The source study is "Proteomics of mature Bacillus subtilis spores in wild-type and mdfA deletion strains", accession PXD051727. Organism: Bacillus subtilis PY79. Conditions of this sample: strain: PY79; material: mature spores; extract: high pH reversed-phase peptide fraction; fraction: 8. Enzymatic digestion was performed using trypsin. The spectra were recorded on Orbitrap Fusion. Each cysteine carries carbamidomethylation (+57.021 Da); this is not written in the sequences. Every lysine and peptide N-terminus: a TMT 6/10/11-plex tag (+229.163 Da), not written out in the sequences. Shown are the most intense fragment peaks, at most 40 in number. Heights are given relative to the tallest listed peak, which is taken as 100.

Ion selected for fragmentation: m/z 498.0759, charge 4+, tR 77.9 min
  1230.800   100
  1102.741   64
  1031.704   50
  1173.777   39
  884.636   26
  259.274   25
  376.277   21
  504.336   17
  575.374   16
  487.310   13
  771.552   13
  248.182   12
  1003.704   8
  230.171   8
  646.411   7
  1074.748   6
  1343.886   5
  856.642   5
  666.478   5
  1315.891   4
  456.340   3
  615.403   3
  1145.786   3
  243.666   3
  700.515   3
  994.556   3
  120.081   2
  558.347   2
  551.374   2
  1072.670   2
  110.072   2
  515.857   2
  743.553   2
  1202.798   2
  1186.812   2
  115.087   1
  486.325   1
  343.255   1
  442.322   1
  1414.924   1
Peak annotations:
y(1) +K	376.277
y(2) +Q	504.336
y(3) +A	575.374
y(4) +A	646.411
b(2) +KI	700.515
b(3) +A	771.552
b(4) +L	884.636
b(5) +F	1031.704
b(6) +A	1102.741
b(7) +A	1173.777
b(8) +G	1230.800
b(9) +L	1343.886
b(10) +A	1414.924
y(2)-H2O	486.325
y(2)-NH3	487.310
y(3)-NH3	558.347
a(3)	743.553
a(4)	856.642
a(5)	1003.704
a(6)	1074.748
a(7)	1145.786
a(9)	1315.891
F immonium	120.081
intact tag	230.171
Peptide: KIALFAAGLAAQK (confidence 98%)
Formula: C85[13C]12H164N19[15N]3O21 | Theoretical neutral mass: 1988.2755 Da | Mass error: -0.5 ppm | Intensity explained: 86% | Bonds covered: 11 of 12 | Residues the ladder does not order: K1-I2